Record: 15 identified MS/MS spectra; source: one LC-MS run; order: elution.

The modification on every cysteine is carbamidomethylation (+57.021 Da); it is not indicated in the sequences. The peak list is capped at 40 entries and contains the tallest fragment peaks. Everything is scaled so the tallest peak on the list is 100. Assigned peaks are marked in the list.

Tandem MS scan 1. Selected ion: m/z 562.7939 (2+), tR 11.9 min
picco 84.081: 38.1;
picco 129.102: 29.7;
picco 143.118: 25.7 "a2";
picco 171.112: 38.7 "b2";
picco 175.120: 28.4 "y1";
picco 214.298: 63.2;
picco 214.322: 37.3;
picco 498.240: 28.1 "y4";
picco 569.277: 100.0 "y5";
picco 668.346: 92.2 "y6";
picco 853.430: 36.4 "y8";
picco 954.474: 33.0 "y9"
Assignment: VATGQVAGHER
Confidence: 99%
Other possibilities: none in contention

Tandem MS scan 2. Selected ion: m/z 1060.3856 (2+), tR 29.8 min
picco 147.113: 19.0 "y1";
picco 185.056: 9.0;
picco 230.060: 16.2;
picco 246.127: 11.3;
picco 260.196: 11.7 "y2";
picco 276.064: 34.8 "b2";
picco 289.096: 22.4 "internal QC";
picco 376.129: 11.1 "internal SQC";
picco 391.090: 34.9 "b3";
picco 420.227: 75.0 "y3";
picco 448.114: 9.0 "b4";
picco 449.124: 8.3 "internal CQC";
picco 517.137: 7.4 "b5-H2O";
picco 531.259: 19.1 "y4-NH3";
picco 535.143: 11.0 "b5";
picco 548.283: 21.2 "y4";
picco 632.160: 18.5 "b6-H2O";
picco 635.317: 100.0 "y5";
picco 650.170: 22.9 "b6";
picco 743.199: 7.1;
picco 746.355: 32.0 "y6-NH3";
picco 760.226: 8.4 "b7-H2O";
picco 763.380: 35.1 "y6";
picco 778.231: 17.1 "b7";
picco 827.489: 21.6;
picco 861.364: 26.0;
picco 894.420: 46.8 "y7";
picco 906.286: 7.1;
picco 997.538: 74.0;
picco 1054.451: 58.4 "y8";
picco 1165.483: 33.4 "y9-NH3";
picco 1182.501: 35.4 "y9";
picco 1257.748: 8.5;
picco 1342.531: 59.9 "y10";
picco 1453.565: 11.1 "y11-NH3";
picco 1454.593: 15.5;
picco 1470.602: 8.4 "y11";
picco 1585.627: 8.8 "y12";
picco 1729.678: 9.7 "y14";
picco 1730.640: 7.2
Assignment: CDDGSDQCQCMQSQCIK
Confidence: 99%
Other possibilities: none in contention

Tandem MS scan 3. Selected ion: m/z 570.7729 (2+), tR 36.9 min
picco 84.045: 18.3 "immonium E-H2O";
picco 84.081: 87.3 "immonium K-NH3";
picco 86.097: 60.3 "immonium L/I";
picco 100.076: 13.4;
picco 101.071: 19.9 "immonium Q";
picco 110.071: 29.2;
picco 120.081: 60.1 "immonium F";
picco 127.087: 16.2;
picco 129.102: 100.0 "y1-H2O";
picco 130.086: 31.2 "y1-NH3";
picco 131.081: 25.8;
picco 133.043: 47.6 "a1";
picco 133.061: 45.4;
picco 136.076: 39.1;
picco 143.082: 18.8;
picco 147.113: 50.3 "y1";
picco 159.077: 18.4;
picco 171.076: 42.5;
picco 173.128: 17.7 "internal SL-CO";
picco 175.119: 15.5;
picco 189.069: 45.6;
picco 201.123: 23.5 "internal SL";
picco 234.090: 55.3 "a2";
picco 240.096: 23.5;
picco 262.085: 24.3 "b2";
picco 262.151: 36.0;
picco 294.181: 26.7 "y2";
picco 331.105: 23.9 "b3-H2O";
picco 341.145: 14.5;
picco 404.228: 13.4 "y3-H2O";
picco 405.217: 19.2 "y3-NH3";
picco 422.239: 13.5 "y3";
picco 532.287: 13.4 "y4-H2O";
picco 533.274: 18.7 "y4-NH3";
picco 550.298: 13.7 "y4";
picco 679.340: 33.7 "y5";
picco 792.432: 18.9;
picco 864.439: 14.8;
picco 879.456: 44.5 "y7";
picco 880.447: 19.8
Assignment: CTSLEQQFK
Confidence: 99%
Other possibilities: none in contention

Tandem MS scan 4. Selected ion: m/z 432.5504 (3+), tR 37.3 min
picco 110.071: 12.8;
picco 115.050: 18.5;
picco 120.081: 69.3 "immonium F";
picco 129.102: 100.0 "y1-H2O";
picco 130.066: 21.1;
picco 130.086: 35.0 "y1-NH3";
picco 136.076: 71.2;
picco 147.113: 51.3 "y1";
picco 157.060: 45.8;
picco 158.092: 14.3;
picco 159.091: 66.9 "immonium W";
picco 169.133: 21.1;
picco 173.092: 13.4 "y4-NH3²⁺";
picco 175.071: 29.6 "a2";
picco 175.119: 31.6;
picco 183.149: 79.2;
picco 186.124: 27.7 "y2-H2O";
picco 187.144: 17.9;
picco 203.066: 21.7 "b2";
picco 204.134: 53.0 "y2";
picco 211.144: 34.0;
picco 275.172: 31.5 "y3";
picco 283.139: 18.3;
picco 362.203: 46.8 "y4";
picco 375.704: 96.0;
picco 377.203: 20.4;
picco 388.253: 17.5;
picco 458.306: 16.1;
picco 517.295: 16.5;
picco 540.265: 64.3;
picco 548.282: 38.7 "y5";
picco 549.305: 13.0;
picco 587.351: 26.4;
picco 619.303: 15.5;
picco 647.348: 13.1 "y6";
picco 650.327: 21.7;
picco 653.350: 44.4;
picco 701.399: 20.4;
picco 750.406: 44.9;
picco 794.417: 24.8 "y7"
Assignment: SDNGKFVWSAGK
Confidence: 99%
Other possibilities: none in contention

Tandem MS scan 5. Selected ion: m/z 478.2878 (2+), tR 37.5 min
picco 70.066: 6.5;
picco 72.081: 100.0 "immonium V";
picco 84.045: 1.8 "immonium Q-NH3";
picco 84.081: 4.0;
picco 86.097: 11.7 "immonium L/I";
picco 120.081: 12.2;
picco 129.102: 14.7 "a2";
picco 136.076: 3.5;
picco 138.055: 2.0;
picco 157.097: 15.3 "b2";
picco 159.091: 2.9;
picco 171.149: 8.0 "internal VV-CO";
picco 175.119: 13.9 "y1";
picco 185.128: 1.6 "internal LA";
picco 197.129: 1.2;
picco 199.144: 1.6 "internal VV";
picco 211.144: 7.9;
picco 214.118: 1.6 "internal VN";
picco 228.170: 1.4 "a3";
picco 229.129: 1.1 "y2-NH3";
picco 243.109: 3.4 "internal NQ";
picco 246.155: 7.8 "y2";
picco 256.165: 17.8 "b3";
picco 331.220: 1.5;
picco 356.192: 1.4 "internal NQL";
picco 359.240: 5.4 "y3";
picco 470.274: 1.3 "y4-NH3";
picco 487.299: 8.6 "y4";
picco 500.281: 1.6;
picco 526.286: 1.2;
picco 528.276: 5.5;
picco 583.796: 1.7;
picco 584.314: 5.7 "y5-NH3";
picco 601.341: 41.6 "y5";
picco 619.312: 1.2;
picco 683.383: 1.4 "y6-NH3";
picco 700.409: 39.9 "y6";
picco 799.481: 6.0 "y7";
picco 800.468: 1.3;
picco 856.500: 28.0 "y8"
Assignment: VGVVNQLAR
Confidence: 99%
Other possibilities: none in contention

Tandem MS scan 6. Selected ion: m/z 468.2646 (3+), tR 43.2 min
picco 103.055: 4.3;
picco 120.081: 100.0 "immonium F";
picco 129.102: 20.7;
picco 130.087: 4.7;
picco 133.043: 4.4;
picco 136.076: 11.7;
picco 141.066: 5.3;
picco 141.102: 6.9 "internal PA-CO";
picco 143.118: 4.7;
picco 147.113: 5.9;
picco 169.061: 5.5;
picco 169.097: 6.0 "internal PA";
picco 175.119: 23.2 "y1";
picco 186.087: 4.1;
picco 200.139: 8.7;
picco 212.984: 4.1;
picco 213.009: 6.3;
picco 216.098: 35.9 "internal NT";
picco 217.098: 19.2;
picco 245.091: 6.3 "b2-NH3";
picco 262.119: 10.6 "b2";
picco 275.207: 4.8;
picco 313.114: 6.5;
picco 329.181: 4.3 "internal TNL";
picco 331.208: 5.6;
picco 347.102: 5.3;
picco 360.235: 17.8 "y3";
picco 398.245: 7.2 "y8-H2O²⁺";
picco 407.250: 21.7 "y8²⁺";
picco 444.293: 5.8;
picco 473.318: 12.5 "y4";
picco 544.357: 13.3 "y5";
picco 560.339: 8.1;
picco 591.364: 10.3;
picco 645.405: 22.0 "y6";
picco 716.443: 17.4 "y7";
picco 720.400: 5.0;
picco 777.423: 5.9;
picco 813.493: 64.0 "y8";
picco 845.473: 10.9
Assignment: FNTNLPATAIGKR
Confidence: 99%
Other possibilities: none in contention
Likely also present: CGEFIVGR [z=2] - y3 331.208, b3 347.102, y4 444.293, y5 591.364, y6 720.400, y7 777.423

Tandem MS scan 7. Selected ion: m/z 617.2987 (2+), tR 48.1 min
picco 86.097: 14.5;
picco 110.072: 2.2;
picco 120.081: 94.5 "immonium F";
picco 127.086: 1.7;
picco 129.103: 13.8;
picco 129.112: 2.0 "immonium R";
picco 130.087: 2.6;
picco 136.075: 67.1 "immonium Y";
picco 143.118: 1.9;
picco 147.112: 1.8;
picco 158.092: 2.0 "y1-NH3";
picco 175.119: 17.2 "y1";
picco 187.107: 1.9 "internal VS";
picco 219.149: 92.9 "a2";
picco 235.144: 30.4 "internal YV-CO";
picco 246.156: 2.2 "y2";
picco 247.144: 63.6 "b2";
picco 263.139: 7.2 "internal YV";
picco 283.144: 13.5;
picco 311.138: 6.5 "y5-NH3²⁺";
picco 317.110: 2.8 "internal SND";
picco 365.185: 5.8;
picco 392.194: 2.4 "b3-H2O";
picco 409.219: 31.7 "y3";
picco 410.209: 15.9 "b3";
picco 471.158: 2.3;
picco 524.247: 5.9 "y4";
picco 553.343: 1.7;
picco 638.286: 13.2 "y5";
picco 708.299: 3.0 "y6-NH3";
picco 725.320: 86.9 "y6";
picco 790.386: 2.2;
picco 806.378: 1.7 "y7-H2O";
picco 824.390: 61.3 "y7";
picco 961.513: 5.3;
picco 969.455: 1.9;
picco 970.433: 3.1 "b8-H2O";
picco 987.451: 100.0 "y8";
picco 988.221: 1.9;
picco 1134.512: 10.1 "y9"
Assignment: VFYVSNDYAR
Confidence: 99%
Other possibilities: none in contention

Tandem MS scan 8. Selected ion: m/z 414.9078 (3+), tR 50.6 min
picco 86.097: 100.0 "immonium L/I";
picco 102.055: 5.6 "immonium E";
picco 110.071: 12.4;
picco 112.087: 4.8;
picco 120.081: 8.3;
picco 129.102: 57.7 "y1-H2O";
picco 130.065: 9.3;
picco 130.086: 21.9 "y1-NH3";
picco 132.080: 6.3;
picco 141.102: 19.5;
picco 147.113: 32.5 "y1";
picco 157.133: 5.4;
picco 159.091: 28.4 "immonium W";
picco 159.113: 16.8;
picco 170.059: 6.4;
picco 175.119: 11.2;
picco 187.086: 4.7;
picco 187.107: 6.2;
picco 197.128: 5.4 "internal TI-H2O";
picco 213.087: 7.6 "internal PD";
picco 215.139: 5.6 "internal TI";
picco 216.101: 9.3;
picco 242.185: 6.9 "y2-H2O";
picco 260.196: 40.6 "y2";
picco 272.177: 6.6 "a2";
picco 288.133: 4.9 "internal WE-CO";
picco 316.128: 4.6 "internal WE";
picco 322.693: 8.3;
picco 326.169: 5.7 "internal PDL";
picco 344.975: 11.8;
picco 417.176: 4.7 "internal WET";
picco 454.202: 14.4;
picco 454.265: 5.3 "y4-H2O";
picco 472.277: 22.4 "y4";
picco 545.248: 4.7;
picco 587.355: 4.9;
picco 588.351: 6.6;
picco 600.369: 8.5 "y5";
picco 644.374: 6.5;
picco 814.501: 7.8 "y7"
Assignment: IWETIKPDLK
Confidence: 98%
Other possibilities: none in contention

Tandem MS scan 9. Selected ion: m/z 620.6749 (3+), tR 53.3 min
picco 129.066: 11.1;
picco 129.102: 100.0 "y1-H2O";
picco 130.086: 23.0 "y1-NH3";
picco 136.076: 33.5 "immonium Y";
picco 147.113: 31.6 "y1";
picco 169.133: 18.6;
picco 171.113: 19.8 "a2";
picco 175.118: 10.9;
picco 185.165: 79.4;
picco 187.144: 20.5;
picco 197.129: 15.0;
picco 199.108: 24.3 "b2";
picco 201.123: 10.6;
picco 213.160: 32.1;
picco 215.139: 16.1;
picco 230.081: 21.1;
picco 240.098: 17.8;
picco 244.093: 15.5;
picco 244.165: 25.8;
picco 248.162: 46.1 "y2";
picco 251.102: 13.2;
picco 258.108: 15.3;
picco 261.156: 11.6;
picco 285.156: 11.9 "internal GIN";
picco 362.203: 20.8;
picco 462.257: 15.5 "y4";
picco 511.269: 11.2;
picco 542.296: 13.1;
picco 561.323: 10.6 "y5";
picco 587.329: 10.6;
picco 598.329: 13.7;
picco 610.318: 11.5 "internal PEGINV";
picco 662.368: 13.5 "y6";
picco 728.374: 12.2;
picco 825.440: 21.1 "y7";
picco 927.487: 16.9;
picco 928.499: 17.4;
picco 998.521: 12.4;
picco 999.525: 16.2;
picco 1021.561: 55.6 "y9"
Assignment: TPEGINVKPVYTVVDTK
Confidence: 99%
Other possibilities: none in contention
Likely also present: VLEQFNEASLEHVTNK [z=3] - b2 213.160, y2 261.156, y3 362.203, y5 598.329, y8 927.487, y9 998.521

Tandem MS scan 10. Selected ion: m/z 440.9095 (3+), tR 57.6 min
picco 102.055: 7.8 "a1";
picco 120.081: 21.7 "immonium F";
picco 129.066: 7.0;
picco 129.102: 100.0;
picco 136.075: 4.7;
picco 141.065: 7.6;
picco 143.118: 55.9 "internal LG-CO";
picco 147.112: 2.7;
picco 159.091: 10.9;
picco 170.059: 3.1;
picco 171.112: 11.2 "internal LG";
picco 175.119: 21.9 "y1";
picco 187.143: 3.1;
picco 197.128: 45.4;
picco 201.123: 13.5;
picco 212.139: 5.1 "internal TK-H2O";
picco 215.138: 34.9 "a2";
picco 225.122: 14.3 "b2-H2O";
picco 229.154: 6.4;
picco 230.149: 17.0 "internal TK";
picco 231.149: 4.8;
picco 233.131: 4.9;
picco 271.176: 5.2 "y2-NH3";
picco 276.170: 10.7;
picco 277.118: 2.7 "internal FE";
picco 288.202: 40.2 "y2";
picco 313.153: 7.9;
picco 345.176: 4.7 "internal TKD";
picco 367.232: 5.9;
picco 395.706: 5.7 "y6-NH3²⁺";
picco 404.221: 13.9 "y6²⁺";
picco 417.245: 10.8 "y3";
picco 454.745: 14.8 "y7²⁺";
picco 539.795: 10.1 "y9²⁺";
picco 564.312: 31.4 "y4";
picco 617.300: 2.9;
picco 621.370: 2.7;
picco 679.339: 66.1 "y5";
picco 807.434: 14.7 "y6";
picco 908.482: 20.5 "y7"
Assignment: ELGITKDFEIR
Confidence: 99%
Other possibilities: none in contention

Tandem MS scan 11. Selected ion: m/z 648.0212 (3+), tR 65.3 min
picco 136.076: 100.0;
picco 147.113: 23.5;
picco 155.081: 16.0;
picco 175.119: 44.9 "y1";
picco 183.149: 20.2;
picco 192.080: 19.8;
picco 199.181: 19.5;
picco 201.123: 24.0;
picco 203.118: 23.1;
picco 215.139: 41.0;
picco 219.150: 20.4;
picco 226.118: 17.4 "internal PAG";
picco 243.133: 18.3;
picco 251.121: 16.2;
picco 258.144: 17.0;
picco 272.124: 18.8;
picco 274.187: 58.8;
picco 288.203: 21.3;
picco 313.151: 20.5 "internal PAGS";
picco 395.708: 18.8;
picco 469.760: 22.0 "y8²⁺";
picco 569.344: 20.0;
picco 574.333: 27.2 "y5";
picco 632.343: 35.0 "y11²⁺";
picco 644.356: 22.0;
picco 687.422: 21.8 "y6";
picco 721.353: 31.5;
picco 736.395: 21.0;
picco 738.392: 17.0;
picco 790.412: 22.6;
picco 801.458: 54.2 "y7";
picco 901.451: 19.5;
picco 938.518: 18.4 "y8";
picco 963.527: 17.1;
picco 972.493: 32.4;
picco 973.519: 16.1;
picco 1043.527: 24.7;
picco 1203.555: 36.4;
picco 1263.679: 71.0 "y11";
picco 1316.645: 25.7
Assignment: LGPPAGSVPDIHNIANITR
Confidence: 90%
Other possibilities: none in contention
Likely also present: IEGDVIICAAYSHELPR [z=3] - b2 243.133, y6 738.392, y7 901.451, y8 972.493, y9 1043.527, y10 1203.555, y11 1316.645

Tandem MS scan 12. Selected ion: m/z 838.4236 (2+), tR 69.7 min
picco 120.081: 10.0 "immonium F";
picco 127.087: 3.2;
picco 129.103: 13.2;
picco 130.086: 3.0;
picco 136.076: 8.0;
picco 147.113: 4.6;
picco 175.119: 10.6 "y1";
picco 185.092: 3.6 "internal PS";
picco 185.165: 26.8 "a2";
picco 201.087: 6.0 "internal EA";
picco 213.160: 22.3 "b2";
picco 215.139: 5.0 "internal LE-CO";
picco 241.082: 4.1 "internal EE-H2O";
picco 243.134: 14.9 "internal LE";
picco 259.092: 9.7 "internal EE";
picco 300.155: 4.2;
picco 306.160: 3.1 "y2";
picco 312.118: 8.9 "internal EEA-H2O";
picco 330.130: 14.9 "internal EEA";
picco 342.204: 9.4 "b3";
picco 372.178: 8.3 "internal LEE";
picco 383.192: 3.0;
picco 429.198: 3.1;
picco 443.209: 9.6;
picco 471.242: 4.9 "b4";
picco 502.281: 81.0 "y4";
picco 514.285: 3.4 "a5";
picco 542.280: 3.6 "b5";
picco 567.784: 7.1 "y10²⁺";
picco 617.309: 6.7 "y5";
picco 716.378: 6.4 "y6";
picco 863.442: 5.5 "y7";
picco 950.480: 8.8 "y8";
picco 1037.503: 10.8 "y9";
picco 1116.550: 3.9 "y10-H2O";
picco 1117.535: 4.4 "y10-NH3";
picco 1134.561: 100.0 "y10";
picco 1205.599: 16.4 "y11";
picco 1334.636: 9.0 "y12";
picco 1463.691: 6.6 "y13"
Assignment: VLEEAPSSFVDPVMR
Confidence: 99%
Other possibilities: none in contention

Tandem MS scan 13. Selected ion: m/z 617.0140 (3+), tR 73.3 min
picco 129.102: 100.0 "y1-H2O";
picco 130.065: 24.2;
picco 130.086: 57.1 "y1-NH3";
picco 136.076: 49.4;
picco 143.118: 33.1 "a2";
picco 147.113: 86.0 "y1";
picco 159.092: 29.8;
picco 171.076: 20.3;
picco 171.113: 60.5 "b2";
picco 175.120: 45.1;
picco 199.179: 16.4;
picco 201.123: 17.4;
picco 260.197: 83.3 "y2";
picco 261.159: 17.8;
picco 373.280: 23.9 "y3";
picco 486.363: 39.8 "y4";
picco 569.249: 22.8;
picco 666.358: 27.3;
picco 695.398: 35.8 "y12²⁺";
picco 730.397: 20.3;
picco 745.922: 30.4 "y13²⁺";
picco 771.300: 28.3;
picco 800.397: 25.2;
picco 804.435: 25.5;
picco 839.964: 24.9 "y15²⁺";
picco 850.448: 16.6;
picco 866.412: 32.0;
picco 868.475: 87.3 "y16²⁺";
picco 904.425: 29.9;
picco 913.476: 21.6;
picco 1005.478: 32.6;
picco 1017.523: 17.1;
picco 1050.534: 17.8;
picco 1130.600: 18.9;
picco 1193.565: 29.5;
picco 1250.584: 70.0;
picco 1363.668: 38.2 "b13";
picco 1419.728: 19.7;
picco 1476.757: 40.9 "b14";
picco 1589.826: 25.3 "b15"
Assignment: IGSTTGFTRPMVDILLK
Confidence: 99%
Other possibilities: none in contention

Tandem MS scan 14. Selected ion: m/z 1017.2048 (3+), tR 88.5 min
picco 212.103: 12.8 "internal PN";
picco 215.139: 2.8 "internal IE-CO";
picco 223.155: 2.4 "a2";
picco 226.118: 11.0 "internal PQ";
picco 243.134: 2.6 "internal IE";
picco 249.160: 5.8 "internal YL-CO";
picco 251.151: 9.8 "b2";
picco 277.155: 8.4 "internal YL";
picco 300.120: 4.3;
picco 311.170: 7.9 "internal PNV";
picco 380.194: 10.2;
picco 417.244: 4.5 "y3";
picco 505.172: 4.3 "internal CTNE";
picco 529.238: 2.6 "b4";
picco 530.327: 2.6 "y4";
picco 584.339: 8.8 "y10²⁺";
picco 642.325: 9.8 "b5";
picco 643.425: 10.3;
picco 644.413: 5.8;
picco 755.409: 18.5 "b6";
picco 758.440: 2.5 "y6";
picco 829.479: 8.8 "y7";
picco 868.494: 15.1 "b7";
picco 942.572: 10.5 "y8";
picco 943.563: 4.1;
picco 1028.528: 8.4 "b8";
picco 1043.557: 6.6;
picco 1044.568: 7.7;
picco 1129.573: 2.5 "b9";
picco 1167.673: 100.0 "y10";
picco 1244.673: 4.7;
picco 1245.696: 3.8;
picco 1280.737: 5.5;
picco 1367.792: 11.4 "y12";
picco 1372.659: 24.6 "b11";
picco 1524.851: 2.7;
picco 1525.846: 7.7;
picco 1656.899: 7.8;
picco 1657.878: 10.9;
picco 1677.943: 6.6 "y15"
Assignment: HLDYLLLCTNEPNVSIPQLADLLIER
Confidence: 99%
Other possibilities: none in contention

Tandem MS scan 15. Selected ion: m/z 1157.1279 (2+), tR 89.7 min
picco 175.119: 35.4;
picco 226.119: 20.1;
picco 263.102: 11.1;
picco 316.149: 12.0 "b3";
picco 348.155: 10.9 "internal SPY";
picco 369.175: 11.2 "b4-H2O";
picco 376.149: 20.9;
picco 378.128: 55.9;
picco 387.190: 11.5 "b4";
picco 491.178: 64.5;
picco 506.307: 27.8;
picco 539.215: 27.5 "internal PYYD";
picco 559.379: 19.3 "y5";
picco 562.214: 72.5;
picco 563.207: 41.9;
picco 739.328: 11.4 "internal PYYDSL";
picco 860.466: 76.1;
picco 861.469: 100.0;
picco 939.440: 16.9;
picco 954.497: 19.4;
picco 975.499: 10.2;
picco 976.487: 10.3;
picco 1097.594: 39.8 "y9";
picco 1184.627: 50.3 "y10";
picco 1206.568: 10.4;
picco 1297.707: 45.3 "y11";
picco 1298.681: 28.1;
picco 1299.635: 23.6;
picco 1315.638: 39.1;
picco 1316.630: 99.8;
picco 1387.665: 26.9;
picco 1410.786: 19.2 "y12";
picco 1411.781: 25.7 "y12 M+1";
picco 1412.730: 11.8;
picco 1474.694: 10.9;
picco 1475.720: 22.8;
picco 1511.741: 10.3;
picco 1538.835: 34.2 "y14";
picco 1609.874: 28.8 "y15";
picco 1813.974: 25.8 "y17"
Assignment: LDSALGFAGAIISPYYDSLLVK
Confidence: 90%
Other possibilities: none in contention

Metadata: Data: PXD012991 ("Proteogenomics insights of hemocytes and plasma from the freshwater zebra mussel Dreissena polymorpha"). Sample origin: Dreissena polymorpha. Proteolysis: trypsin. MS used: Q Exactive.